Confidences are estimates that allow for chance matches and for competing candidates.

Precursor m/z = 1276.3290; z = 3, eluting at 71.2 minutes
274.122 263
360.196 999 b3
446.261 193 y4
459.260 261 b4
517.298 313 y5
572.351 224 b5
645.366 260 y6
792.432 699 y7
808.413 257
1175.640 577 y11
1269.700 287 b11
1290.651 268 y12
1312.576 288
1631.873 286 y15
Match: M(+15.99)LVVLLQANRDPDTAIDDAQVELDAQALFQAGELK
ID confidence: 90%
Runners-up: none found
PTMs: oxidation on M1; Formula: C166H272N44O57S; Monoisotopic mass: 3825.9459 Da; Precursor mass error: +5.0 ppm; Intensity explained: 84%; Bond coverage: 11 of 34; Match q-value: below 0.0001; From protein: Annexin A5 (Anxa5, P48036); Taxon: Mus musculus; Precursor neutral mass: 3825.965 Da; Stretches of unproven order: M1-V3, L6-D11, P12-Q20, V21-L23, A25-L28, G32-K35

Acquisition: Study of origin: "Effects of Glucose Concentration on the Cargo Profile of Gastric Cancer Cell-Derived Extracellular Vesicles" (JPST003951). Species: Mus musculus. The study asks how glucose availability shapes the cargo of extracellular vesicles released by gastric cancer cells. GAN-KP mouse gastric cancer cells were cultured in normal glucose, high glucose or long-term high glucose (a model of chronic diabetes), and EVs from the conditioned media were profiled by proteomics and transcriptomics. Sample details: strain: GAN-KP gastric cancer cells; material: extracellular vesicles from conditioned medium. Digestion was done with trypsin. Acquisition instrument: Q Exactive.